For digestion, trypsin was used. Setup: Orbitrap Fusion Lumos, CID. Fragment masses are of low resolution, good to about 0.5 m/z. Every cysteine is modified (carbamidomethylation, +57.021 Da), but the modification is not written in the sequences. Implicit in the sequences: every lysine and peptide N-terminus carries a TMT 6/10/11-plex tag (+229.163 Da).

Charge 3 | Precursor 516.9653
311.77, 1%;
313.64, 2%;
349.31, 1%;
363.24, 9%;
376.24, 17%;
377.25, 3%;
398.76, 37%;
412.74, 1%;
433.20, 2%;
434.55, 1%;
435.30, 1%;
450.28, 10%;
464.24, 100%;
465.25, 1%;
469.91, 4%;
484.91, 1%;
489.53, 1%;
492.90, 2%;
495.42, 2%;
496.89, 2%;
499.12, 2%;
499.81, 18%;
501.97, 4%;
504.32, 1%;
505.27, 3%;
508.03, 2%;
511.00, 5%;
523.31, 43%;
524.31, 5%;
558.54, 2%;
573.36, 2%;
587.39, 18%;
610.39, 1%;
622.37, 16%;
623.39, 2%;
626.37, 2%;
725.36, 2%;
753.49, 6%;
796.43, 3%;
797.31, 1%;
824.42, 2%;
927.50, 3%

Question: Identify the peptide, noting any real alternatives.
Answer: AHGMVAMVFK [almost certain, 99%]

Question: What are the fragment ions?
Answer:
* 376.24 = y1
* 523.31 = y2
* 622.37 = y3
* 753.49 = y4
* 824.42 = y5
* 313.64 = b4++
* 725.36 = b5
* 363.24 = b5++
* 796.43 = b6
* 398.76 = b6++
* 927.50 = b7
* 464.24 = b7++
* 587.39 = b9++
* 511.00 = p-H2O+++
* 524.31 = y2 isotope
* 623.39 = y3 isotope
* 797.31 = b6 isotope

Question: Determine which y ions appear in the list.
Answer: y1, y2, y3, y4 and y5.

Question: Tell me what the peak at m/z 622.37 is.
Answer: m/z 622.37 corresponds to y3, i.e. the last 3 residues (VFK), charge 1+.